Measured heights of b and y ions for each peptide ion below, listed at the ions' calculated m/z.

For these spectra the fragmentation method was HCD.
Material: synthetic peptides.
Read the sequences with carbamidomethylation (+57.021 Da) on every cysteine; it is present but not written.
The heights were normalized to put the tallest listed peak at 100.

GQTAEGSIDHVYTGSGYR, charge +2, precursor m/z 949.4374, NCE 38
1039.496|100 <y9>
803.368|98 <y7>
902.437|53 <y8>
186.087|52 <b2>
1154.522|39 <y10>
640.305|36 <y6>
287.135|27 <b3>
539.257|27 <y5>
1411.660|26 <y13>
175.119|16 <y1>
482.236|12 <y4>
1267.607|12 <y11>
996.438|11 <b10>
1354.639|11 <y12>
1540.703|11 <y14>
395.204|7 <y3>
520.251|7 <y9++>
706.334|7 <y13++>
806.374|7 <y15++>
856.897|5 <y16++>
338.182|4 <y2>
358.172|4 <b4>
487.215|4 <b5>
770.855|4 <y14++>
1095.506|4 <b11>
1611.740|4 <y15>
577.765|2 <y10++>
677.823|2 <y12++>
1258.570|2 <b12>
631.268|1 <b7>
634.307|1 <y11++>
744.352|1 <b8>

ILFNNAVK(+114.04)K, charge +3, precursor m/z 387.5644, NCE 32
389.251|100 <y2>
488.319|57 <y3>
227.175|37 <b2>
673.399|29 <y5>
559.356|26 <y4>
787.442|25 <y6>
147.113|19 <y1>
602.330|12 <b5>
374.244|6 <b3>
934.510|6 <y7>
280.182|2 <y4++>
394.225|1 <y6++>

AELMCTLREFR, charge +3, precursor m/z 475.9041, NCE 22
613.313|100 <y9++>
556.771|29 <y8++>
201.087|20 <b2>
491.250|10 <y7++>
677.834|10 <y10++>
314.171|3 <b3>
322.187|2 <y2>
411.235|1 <y6++>

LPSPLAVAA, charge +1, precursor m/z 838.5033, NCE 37
211.144|100 <b2>
395.229|60 <b4>
298.176|59 <b3>
579.350|31 <b6>
508.313|17 <b5>
541.334|10 <y6>
161.092|8 <y2>
678.419|7 <b7>
260.160|2 <y3>
331.198|2 <y4>
725.419|2 <y8>
749.456|2 <b8>
628.366|1 <y7>

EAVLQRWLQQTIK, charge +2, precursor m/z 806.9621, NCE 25
677.367|100 <b11++>
1466.811|68 <b12>
147.113|59 <y1>
996.562|51 <b8>
1124.621|51 <b9>
742.441|46 <y12++>
1252.680|43 <b10>
260.197|41 <y2>
361.245|38 <y3>
489.303|38 <y4>
626.844|38 <b10++>
1353.727|35 <b11>
617.362|30 <y5>
916.525|24 <y7>
300.155|22 <b3>
697.399|19 <b6>
706.922|19 <y11++>
730.446|16 <y6>
883.478|16 <b7>
201.087|11 <b2>
562.814|11 <b9++>
657.388|11 <y10++>
733.909|11 <b12++>
1200.685|11 <y9>